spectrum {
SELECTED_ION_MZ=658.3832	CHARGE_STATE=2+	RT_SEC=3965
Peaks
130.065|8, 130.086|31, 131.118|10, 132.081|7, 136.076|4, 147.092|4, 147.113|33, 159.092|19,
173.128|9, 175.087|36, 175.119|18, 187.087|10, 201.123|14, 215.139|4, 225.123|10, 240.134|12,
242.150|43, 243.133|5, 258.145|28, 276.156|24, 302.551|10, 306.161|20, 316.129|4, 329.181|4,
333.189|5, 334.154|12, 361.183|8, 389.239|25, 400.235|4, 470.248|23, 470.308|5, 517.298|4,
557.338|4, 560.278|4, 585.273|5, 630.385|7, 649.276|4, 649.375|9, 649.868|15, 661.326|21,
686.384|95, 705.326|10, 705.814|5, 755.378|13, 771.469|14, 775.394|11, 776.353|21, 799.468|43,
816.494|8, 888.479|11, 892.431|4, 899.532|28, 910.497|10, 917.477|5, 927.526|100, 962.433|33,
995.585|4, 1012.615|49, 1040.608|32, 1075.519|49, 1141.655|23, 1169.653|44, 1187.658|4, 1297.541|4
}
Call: RLSLSELQLEK
Estimated confidence: very high, 99%
Monoisotopic mass: 1314.7507 Da | Precursor error: +0.9 ppm | Intensity explained: 62% | Cleavages seen: 7 of 10 | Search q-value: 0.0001 | Protein match: Phosphoinositide phospholipase C (KK1_020083, A0A151U975) | Taxon: Cajanus cajan | Observed mass: 1314.752 Da
Ions assigned:
| m/z | ion |
|---|---|
| 130.086 | y1-NH3 |
| 147.113 | y1 |
| 173.128 | int(LS-CO) |
| 201.123 | int(LS) |
| 215.139 | int(EL-CO) |
| 225.123 | int(EL-H2O) |
| 242.150 | int(LQ) |
| 243.133 | int(EL) |
| 258.145 | y2-H2O |
| 276.156 | y2 |
| 389.239 | y3 |
| 400.235 | b7(2+) |
| 470.308 | b4 |
| 517.298 | y4 |
| 557.338 | b5 |
| 630.385 | y5 |
| 649.375 | precursor-H2O(2+) |
| 649.868 | precursor-NH3(2+) |
| 686.384 | b6 |
| 771.469 | a7 |
| 799.468 | b7 |
| 899.532 | a8 |
| 910.497 | b8-NH3 |
| 927.526 | b8 |
| 1012.615 | a9 |
| 1040.608 | b9 |
| 1141.655 | y10-H2O |
| 1169.653 | b10 |
Probably mixed in: FWEVIC[+57.0215]DEHGIDHTGR (3+, m/z 657.63): y1 175.119, y3 333.189, b2 334.154, y4 470.248, y5 585.273, y7 755.378

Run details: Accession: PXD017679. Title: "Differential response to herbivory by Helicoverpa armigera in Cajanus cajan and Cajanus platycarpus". This sample is of Cajanus cajan origin. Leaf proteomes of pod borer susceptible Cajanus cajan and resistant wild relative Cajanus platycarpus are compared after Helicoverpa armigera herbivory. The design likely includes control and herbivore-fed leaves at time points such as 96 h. Leaf protein extraction, FASP digestion with trypsin, C18 stage-tip cleanup, LC-MS/MS on Q Exactive HF. The protein sample was treated with trypsin for digestion. MS/MS acquired on Q Exactive HF.